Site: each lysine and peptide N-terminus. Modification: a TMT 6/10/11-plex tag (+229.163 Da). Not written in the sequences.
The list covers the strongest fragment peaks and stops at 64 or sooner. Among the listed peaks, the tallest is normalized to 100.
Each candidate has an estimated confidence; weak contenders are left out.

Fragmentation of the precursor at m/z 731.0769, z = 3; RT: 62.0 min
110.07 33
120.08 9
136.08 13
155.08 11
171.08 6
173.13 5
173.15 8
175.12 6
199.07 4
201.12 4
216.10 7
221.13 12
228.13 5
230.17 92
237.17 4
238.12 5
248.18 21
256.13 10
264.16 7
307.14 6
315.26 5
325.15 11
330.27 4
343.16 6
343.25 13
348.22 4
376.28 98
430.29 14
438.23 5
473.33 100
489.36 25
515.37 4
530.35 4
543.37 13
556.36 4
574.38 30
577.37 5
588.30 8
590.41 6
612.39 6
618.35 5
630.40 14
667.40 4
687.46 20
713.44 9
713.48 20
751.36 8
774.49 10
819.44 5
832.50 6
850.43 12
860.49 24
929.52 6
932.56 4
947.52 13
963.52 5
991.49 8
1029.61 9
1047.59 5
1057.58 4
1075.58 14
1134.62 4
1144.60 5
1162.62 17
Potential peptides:
1. LSISTESQSPGTSLTPK | 0.99
Mods: only the fixed ones | Elemental formula: C89[13C]8H165N21[15N]2O33 | Theoretical neutral mass: 2190.2149 Da | Error: -2.8 ppm | Share of listed intensity explained: 69% | Cleavages seen: 14 of 16 | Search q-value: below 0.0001 | Protein's organism: Equus caballus | Neutral mass: 2190.209 Da
Assignments:
| m/z | ion |
|---|---|
| 473.33 | y2 |
| 376.28 | y1 |
| 230.17 | intact tag |
| 574.38 | y3 |
| 860.49 | b6 |
| 687.46 | y4 |
| 1162.62 | b9 |
| 1075.58 | b8 |
| 430.29 | b2 |
| 630.40 | b4 |
| 543.37 | b3 |
| 947.52 | b7 |
| 343.25 | b1 |
| 155.08 | internal-PG |
| 774.49 | y5 |
| 256.13 | internal-PGT |
| 1029.61 | y8 |
| 713.44 | b5-H2O |
| 216.10 | internal-SQ |
| 929.52 | b7-H2O |
| 343.16 | internal-SPGT |
| 612.39 | b4-H2O |
| 832.50 | a6 |
| 1047.59 | a8 |
| 1144.60 | b9-H2O |
| 173.13 | internal-SI-CO |
| 238.12 | internal-PGT-H2O |
| 315.26 | a1 |
| 932.56 | y7 |
| 1057.58 | b8-H2O |
| 237.17 | y2^2 |
| 1134.62 | a9 |
| 515.37 | a3 |
| 556.36 | y3-H2O |
| 201.12 | internal-SI |

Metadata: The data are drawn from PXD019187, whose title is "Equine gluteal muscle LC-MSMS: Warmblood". Source organism: Equus caballus. Cleavage enzyme: trypsin. The instrument used was Q Exactive HF.